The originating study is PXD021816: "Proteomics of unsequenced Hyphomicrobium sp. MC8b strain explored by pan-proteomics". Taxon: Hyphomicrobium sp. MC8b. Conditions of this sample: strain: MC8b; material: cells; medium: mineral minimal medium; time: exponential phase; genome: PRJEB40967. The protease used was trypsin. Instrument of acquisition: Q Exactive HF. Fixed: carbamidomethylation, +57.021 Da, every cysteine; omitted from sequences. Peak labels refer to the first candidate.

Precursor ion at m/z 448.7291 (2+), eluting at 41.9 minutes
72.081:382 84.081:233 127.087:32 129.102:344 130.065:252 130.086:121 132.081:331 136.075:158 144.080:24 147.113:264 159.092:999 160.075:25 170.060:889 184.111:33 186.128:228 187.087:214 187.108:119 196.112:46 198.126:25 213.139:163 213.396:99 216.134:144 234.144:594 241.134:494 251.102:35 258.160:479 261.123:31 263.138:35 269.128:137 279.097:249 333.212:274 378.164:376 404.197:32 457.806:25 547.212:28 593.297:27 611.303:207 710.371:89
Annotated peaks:
y1 +K 147.113
y2 +S 234.144
y3 +V 333.212
y5 +YD 611.303
y6 +V 710.371
y1-18 129.102
y1-17 130.086
y2-18 216.134
y5-18 593.297
a2 258.160
int. VS 187.108
int. YD-28 251.102
int. VY 263.138
int. YD 279.097
int. VYD 378.164
Imm-V 72.081
Imm-K-17 84.081
Imm-Y 136.075
Imm-W 159.092
Top hit: WVYDVSK, probability 0.99
Bonds covered: 5 of 6
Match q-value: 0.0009